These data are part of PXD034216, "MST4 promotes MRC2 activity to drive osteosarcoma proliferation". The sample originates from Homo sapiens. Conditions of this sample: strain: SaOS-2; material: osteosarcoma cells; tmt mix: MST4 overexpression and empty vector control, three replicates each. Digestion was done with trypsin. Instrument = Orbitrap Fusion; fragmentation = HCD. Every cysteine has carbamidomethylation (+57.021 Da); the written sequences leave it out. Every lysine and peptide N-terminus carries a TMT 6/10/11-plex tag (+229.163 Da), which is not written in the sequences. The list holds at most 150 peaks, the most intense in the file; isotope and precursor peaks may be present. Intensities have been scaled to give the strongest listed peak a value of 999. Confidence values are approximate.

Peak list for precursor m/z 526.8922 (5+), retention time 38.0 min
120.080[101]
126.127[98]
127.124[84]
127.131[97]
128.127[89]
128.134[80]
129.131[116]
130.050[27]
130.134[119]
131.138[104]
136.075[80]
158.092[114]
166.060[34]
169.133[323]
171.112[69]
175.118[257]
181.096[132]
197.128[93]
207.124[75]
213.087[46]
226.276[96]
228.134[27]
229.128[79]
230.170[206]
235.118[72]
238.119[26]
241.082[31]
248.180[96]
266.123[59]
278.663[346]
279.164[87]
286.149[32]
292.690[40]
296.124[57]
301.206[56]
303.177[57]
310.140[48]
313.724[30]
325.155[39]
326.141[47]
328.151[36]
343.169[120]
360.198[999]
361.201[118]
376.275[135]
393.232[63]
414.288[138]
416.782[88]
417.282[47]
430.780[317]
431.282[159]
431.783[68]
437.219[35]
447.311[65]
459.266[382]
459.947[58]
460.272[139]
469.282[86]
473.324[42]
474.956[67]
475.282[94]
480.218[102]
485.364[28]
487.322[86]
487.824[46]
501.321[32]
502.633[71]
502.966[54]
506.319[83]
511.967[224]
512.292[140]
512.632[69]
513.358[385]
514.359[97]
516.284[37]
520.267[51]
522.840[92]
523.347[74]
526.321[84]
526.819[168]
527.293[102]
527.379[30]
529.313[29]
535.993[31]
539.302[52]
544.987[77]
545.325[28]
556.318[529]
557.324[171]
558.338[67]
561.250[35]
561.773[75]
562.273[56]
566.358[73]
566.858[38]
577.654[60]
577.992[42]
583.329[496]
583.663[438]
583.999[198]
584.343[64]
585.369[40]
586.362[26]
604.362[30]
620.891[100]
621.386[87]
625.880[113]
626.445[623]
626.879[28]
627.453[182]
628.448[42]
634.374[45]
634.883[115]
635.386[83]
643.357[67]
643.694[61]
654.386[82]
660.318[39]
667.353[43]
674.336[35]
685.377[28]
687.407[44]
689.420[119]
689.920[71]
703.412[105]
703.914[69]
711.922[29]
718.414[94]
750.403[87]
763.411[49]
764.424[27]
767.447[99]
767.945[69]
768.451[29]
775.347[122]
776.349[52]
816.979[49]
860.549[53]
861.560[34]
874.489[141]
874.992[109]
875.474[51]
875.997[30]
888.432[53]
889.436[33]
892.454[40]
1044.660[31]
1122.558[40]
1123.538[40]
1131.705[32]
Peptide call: ALVLPHIASHHQVDPTEPVGGAR, probability 99%
Modifications: only the fixed ones; Chemical formula: C114[13C]4H189N34[15N]O33; Precursor mass error: -1.7 ppm; Explained intensity: 68%; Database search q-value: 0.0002; Protein: Retrotransposon-derived protein PEG10 (PEG10, Q86TG7); Protein's organism: Homo sapiens; Observed mass: 2629.425 Da
Matched peaks: reporter at 126.127, reporter at 127.124, reporter at 127.131, reporter at 128.127, reporter at 128.134, reporter at 129.131, reporter at 130.134, reporter at 131.138, y1-NH3 at 158.092, int(PV-CO) at 169.133, y1 at 175.118, int(PV) at 197.128, int(PH-CO) at 207.124, int(DP) at 213.087, int(QV) at 228.134, y2-NH3 at 229.128, intact tag at 230.170, int(PH) at 235.118, int(HQ) at 266.123, y6 2+ at 278.663, y6 2+ M+1 at 279.164, y3-NH3 at 286.149, b1 at 301.206, y3 at 303.177, int(PTE-H2O) at 310.140, int(PTE) at 328.151, y4-NH3 at 343.169, y4 at 360.198, y4 M+1 at 361.201, b2 at 414.288, b6 2+ at 430.780, b6 2+ M+1 at 431.282, b6 2+ M+2 at 431.783, y5 at 459.266, y5 M+1 at 460.272, b11 3+ at 469.282, int(HQVD) at 480.218, a3 at 485.364, b7 2+ at 487.322, b7 2+ M+1 at 487.824, b12 3+ at 511.967, b3 at 513.358, b3 M+1 at 514.359, b8 2+ at 522.840, b13 3+ at 544.987, b13 3+ M+1 at 545.325, y6 at 556.318, y6 M+1 at 557.324, b9 2+ at 566.358, b9 2+ M+1 at 566.858, b14 3+ at 583.329, b14 3+ M+1 at 583.663, b14 3+ M+2 at 583.999, b10-H2O 2+ at 625.880, b4 at 626.445, b4 M+1 at 627.453, b10 2+ at 634.883, b10 2+ M+1 at 635.386, y7-H2O at 667.353, b11 2+ at 703.412, b11 2+ M+1 at 703.914, b12 2+ at 767.447, b12 2+ M+1 at 767.945, b12 2+ M+2 at 768.451, b13 2+ at 816.979, b6 at 860.549, b14 2+ at 874.489, b14 2+ M+1 at 874.992, b9 at 1131.705